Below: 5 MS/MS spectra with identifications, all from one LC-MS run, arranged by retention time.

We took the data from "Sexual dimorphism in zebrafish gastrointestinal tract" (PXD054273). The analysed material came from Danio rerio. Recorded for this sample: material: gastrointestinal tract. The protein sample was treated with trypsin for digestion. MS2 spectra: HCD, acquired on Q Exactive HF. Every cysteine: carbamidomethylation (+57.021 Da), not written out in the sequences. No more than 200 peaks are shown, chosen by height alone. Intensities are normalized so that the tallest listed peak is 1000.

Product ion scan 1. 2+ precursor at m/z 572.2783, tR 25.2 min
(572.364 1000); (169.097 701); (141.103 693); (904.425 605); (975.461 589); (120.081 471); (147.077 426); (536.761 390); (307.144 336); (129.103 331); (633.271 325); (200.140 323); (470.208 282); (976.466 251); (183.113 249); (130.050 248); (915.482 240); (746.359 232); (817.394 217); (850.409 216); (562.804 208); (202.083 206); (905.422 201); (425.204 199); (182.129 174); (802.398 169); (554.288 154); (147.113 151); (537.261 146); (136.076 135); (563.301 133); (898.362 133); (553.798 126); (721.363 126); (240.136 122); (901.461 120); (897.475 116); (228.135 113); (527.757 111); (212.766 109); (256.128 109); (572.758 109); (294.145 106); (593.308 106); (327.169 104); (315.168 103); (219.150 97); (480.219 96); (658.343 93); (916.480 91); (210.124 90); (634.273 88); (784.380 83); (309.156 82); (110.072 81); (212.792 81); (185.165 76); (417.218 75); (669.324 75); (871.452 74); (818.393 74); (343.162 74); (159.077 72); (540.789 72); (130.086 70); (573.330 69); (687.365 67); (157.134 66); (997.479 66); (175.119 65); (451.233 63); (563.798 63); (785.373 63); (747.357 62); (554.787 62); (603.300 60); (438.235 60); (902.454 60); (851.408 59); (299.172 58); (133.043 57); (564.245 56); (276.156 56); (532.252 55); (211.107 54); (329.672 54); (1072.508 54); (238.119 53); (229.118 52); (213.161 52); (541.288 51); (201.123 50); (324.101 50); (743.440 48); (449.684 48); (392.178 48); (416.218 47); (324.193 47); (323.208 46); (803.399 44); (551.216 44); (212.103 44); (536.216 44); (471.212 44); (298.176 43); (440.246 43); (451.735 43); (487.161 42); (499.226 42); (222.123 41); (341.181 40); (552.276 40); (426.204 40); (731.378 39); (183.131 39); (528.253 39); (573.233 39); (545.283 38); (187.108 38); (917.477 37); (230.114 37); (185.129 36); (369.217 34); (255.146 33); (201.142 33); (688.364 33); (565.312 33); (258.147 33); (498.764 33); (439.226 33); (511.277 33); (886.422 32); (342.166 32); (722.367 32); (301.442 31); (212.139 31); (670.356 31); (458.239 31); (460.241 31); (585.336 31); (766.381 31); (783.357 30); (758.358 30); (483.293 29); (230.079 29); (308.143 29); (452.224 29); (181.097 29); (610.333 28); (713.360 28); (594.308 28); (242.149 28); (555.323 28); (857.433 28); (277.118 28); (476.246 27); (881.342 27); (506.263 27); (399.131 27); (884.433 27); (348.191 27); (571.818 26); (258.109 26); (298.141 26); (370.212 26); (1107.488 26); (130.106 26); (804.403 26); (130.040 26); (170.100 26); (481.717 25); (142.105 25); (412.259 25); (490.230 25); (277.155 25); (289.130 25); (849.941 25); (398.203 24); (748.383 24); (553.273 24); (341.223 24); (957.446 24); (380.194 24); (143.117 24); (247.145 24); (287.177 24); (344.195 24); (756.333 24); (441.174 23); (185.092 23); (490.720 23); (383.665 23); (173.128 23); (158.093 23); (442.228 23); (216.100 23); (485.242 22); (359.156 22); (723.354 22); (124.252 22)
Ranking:
#1 APASALYYCK: 99%
Mass error: -0.9 ppm
Backbone bonds with an ion: 9 of 9
Stretches of unproven order: none
Fragment matches:
- y1, 147.113
- y2, 307.144
- y3, 470.208
- y4, 633.271
- y5, 746.359
- y6, 817.394
- y7, 904.425
- y8, 975.461
- y9, 1072.508
- y9²⁺, 536.761
- b2, 169.097
- b3, 240.136
- b4, 327.169
- b5, 398.203
- y1-H2O, 129.103
- y1-NH3, 130.086
- y7-H2O, 886.422
- y8-H2O, 957.446
- y9-H2O²⁺, 527.757
- y9-NH3²⁺, 528.253
- b3-H2O, 222.123
- b4-H2O, 309.156
- b5-H2O, 380.194
- a2, 141.103
- a3, 212.139
- a4, 299.172
- int ASA-H2O, 212.103
- int ASA, 230.114
- int PAS-H2O, 238.119
- int PAS, 256.128
- int ALY, 348.191
- imm(C(cam)), 133.043
- imm(Y), 136.076
- a2 M+1, 142.105
- b2 M+1, 170.100
- y3 M+1, 471.212
- y9²⁺ M+1, 537.261
- y4 M+1, 634.273
- y5 M+1, 747.357
- y6 M+1, 818.393
- y7 M+1, 905.422
- y8 M+1, 976.466

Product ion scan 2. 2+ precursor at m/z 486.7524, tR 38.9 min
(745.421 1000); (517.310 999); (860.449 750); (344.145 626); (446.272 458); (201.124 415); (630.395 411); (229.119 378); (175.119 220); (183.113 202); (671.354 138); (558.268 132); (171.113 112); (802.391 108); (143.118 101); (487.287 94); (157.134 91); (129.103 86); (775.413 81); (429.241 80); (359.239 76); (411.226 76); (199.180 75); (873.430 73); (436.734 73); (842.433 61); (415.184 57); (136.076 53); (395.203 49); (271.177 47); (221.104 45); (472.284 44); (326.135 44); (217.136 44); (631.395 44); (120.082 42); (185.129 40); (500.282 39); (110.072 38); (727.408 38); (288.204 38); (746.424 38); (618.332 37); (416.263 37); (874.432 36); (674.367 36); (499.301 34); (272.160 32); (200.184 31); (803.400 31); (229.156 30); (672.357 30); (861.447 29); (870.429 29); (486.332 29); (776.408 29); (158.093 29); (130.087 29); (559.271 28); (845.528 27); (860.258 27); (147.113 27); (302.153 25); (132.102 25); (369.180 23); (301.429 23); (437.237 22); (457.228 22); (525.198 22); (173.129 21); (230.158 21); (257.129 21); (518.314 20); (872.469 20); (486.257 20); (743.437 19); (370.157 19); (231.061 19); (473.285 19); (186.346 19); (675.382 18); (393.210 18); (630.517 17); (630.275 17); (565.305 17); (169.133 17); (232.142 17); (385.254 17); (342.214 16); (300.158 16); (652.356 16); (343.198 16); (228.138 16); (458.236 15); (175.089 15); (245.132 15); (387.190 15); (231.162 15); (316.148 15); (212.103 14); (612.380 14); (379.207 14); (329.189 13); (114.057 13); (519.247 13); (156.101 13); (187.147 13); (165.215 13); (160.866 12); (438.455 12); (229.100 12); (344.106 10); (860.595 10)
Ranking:
#1 VAMLYYGR: 90%
Mass error: +0.4 ppm
Backbone bonds with an ion: 7 of 7
Stretches of unproven order: none
Fragment matches:
- y1, 175.119
- y2, 232.142
- y3, 395.203
- y4, 558.268
- y5, 671.354
- y6, 802.391
- y7, 873.430
- b2, 171.113
- b3, 302.153
- y1-NH3, 158.093
- a2, 143.118
- imm(Y), 136.076
- y4 M+1, 559.271
- y5 M+1, 672.357
- y6 M+1, 803.400
- y7 M+1, 874.432

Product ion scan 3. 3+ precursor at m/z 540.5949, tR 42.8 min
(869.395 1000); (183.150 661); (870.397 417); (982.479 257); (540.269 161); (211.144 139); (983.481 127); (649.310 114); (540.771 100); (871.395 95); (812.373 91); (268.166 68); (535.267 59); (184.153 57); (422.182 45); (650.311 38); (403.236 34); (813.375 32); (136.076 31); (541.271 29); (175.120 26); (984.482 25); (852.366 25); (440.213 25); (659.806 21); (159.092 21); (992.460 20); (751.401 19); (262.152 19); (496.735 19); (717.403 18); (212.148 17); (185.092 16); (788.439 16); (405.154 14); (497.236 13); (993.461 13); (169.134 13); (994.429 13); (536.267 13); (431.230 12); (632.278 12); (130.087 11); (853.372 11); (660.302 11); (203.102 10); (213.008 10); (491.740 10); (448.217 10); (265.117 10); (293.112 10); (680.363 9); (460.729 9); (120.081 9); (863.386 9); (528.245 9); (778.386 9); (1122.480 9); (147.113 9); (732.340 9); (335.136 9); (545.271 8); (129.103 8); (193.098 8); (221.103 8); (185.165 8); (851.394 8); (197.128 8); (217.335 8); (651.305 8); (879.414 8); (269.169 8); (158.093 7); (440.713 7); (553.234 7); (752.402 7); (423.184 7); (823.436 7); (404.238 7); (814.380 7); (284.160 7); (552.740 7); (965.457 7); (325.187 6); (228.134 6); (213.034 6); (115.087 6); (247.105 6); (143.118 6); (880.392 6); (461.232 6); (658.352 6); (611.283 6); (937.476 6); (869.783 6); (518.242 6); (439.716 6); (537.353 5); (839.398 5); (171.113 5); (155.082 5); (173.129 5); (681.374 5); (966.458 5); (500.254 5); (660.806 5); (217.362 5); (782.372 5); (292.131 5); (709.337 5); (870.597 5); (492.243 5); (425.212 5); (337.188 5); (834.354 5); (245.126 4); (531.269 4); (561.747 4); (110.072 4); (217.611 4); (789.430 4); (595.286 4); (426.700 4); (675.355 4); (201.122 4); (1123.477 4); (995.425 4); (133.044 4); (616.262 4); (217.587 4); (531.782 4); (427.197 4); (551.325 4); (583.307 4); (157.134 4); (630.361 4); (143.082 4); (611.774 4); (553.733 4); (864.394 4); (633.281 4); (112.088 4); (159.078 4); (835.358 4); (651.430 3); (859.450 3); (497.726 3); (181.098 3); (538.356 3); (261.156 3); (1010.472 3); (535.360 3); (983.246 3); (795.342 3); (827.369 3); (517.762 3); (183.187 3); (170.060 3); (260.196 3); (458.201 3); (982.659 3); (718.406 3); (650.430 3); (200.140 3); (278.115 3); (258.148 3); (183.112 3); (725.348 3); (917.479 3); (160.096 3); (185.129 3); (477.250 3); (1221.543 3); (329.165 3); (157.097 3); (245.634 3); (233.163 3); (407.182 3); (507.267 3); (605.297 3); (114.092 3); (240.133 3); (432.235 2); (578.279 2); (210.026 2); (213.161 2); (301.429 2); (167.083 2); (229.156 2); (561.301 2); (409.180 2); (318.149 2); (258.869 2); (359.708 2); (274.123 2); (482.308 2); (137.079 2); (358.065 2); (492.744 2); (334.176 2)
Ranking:
#1 TTVPVQMMHQYER: 90%
Mass error: +2.0 ppm
Backbone bonds with an ion: 9 of 12
Stretches of unproven order: Q10-E12
Fragment matches:
- y1, 175.120
- y4, 595.286
- y5, 732.340
- y6, 863.386
- y7, 994.429
- y8, 1122.480
- y8²⁺, 561.747
- y9, 1221.543
- y9²⁺, 611.283
- y10²⁺, 659.806
- y11²⁺, 709.337
- b2, 203.102
- y1-NH3, 158.093
- y8-H2O²⁺, 552.740
- y8-NH3²⁺, 553.234
- y10-NH3²⁺, 651.305
- b2-H2O, 185.092
- b3-H2O, 284.160
- imm(H), 110.072
- imm(R-NH3), 112.088
- imm(Y), 136.076
- imm(Y) M+1, 137.079
- y8-NH3²⁺ M+1, 553.733
- y10²⁺ M+1, 660.302
- y10²⁺ M+2, 660.806
- y6 M+1, 864.394
- y7 M+1, 995.425
- y8 M+1, 1123.477

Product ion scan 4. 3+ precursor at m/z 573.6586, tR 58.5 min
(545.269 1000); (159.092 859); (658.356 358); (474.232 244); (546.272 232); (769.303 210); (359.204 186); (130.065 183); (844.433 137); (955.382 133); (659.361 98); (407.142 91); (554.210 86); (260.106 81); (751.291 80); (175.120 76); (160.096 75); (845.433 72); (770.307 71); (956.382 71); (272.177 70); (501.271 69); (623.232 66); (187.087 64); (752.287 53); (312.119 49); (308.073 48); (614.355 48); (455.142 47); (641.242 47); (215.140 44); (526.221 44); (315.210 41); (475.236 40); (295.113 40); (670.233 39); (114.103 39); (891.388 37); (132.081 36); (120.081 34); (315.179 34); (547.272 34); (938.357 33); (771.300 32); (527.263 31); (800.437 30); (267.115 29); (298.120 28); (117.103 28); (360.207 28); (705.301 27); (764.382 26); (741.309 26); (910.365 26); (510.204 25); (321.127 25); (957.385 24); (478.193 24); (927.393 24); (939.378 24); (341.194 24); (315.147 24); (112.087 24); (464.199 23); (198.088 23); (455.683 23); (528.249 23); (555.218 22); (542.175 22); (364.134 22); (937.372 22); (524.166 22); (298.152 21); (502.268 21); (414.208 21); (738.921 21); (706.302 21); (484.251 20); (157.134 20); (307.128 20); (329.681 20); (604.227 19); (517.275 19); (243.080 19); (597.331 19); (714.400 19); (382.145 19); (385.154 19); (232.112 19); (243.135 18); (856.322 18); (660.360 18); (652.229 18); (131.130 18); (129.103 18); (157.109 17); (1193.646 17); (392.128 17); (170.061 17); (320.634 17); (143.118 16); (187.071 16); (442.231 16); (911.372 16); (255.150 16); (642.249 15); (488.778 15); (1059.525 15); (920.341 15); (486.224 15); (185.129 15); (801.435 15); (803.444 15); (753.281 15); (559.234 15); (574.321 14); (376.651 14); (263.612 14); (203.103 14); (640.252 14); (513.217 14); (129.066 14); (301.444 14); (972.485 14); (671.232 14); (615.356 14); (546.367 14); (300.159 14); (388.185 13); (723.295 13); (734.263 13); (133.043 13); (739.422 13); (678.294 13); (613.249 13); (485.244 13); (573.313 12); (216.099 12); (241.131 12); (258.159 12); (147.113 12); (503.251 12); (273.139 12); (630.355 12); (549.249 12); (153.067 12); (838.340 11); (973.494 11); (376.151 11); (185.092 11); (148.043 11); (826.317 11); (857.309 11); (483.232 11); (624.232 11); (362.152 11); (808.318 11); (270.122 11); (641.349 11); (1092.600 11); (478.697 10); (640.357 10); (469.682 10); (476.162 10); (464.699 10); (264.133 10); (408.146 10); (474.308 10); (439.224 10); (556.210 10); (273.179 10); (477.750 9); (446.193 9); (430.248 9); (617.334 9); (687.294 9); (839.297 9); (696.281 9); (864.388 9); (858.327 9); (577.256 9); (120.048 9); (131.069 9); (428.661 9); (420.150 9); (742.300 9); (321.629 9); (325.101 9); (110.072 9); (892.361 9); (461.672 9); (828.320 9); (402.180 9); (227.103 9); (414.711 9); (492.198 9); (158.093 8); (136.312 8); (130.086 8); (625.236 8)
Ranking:
#1 LEGIITTVKPLDYEK: 90%
Mass error: +2.2 ppm
Backbone bonds with an ion: 8 of 14
Stretches of unproven order: T7-K9, P10-D12, Y13-E14
Fragment matches:
- y1, 147.113
- y3, 439.224
- y6, 764.382
- y9, 1092.600
- y10, 1193.646
- y10²⁺, 597.331
- y13²⁺, 738.921
- y14²⁺, 803.444
- b2, 243.135
- b3, 300.159
- y1-H2O, 129.103
- y1-NH3, 130.086
- a2, 215.140
- y13²⁺ M+1, 739.422

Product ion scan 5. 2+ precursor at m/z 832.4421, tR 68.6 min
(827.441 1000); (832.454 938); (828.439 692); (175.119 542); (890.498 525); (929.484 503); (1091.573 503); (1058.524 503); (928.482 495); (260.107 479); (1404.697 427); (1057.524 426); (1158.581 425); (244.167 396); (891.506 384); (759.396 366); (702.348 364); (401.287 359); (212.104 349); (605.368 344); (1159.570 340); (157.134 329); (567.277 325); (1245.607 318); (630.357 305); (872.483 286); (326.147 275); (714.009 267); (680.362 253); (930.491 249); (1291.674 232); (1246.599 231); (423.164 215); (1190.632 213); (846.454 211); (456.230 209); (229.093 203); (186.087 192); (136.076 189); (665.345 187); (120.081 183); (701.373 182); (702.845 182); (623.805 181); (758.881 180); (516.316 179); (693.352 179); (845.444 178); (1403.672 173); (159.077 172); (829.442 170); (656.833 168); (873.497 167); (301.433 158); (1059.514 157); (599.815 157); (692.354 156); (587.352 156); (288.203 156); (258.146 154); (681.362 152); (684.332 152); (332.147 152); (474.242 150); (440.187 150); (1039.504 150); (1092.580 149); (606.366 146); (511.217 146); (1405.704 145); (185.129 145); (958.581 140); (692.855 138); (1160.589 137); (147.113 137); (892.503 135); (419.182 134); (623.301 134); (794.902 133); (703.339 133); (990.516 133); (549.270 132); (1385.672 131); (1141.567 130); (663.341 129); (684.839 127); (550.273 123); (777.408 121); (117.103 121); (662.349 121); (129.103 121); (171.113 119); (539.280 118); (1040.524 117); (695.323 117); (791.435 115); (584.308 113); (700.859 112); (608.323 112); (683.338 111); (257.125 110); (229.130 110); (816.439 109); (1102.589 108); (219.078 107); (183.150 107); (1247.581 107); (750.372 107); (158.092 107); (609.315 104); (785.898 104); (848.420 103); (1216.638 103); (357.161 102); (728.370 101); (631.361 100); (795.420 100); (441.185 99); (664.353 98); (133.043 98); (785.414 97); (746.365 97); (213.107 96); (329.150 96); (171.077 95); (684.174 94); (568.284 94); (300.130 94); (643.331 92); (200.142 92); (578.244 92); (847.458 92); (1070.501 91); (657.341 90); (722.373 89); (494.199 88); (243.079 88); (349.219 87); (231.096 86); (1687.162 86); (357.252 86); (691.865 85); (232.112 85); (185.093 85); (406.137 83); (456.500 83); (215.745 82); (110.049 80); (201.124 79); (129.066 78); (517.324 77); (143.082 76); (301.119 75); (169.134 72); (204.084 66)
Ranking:
#1 VCLTVTAQSEAFLPK: 90%
Mass error: +2.7 ppm
Backbone bonds with an ion: 9 of 14
Stretches of unproven order: V1-C2, A7-Q8, S9-F12
Fragment matches:
- y1, 147.113
- y2, 244.167
- y3, 357.252
- y7, 791.435
- y9, 990.516
- y10, 1091.573
- y11, 1190.632
- y12, 1291.674
- b2, 260.107
- b4, 474.242
- y1-H2O, 129.103
- b4-H2O, 456.230
- b13-NH3, 1403.672
- a2, 232.112
- imm(F), 120.081
- imm(C(cam)), 133.043
- y10 M+1, 1092.580